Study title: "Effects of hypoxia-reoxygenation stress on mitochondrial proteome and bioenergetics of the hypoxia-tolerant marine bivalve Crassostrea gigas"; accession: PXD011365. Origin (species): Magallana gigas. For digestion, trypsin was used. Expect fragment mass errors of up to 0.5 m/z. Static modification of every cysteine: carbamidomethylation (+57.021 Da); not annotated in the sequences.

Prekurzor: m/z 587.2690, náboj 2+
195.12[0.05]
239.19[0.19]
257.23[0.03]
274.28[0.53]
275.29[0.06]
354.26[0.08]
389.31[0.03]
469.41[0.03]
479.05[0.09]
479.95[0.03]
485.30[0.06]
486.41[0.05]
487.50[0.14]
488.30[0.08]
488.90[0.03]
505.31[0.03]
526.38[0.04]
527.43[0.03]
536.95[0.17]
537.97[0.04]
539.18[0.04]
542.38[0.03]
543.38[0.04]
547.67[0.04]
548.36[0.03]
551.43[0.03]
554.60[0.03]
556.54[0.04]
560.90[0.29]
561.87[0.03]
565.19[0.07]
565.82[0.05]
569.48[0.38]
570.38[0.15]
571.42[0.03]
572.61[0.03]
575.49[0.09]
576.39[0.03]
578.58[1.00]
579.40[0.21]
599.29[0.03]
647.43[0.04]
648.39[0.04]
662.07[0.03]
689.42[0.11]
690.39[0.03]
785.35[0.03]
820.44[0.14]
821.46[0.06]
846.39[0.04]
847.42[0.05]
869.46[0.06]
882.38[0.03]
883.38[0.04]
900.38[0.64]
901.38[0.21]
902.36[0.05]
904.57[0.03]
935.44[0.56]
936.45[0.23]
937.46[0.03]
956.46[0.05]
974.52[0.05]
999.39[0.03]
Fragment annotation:
274.28  y_2+ +VR
389.31  y_3+ +D
488.30  y_4+ +V
575.49  y_5+ +S
689.42  y_6+ +N
820.44  y_7+ +M
935.44  y_8+ +D
536.95  y_9++ +H
239.19  b_2+ +TH
354.26  b_3+ +D
485.30  b_4+ +M
599.29  b_5+ +N
785.35  b_7+ +SV
900.38  b_8+ +D
999.39  b_9+ +V
257.23  y_2-NH3+
882.38  b_8-H2O+
883.38  b_8-NH3+
578.58  parent-H2O++
576.39  y_5+ M+1
690.39  y_6+ M+1
821.46  y_7+ M+1
901.38  b_8+ M+1
936.45  y_8+ M+1
Peptide call: THDMNSVDVR
Confidence: 0.99
Close rivals: none in contention
Mods: none | Elemental formula: C46H76N16O18S | Matched intensity: 63% | Bonds covered: 9 of 9 | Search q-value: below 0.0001 | Observed mass: 1172.523 Da